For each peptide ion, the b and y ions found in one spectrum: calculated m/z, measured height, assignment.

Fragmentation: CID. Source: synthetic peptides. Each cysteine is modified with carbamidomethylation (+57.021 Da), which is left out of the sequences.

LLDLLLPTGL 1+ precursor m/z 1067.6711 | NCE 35
BEGIN PEAKS
342.202  9 (b3)
387.224  19 (y4)
455.286  19 (b4)
500.308  19 (y5)
568.370  52 (b5)
613.392  2 (y6)
681.455  100 (b6)
726.476  2 (y7)
778.507  2 (b7)
841.503  2 (y8)
879.555  8 (b8)
936.576  34 (b9)
954.587  7 (y9)
END PEAKS

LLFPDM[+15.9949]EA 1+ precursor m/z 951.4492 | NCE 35
BEGIN PEAKS
366.133  3 (y3)
374.244  1 (b3)
471.297  2 (b4)
481.160  1 (y4)
578.213  100 (y5)
725.281  11 (y6)
733.359  4 (b6)
862.401  13 (b7)
END PEAKS

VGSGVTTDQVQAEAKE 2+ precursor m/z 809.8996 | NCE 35
BEGIN PEAKS
276.155  8 (y2)
301.151  6 (b4)
347.193  21 (y3)
400.219  14 (b5)
476.235  14 (y4)
501.267  3 (b6)
547.272  32 (y5)
602.314  3 (b7)
610.294  3 (y11²⁺)
659.828  3 (y12²⁺)
675.331  30 (y6)
688.339  3 (y13²⁺)
717.341  12 (b8)
731.855  6 (y14²⁺)
736.373  2 (b15²⁺)
760.365  7 (y15²⁺)
774.399  19 (y7)
845.400  7 (b9)
902.458  21 (y8)
944.468  16 (b10)
1017.485  33 (y9)
1072.527  21 (b11)
1118.532  44 (y10)
1143.564  13 (b12)
1219.580  100 (y11)
1272.607  23 (b13)
1318.649  4 (y12)
1343.644  22 (b14)
1375.670  3 (y13)
1462.702  1 (y14)
END PEAKS